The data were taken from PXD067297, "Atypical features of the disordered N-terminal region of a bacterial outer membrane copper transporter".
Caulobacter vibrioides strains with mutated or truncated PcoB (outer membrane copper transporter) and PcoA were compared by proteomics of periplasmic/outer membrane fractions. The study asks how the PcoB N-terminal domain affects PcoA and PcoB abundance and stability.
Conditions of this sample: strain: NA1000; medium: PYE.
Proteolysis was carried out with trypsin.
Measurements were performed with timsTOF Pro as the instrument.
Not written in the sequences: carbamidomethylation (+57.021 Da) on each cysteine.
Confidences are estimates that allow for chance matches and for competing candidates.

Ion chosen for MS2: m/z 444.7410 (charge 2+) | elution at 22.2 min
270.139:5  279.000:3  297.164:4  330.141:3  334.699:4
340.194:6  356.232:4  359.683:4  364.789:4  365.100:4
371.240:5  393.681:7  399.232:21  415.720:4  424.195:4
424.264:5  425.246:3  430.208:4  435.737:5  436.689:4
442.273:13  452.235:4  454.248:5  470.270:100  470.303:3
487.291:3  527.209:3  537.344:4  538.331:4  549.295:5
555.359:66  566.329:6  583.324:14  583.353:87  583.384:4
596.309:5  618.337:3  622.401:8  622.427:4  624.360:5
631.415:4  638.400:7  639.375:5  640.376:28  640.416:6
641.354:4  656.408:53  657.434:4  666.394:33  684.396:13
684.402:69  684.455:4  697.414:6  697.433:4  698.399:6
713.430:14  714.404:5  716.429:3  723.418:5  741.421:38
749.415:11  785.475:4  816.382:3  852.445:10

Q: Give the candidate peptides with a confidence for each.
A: RIEALTGE, probability 95%

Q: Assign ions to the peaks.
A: b3 399.232; b4 470.270; b5 583.353; b6 684.402; b7 741.421; b5-NH3 566.329; b6-H2O 666.394; a3 371.240; a4 442.273; a5 555.359; a6 656.408; a7 713.430; precursor-H2O 2+ 435.737

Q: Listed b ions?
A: b3, b4, b5, b6 and b7.

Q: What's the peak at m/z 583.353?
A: Assignment for m/z 583.353: b5, i.e. the first 5 residues (RIEAL), charge 1+.

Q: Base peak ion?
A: The identity of the m/z 470.270 peak is b4: the first 4 residues (RIEA), charge 1+.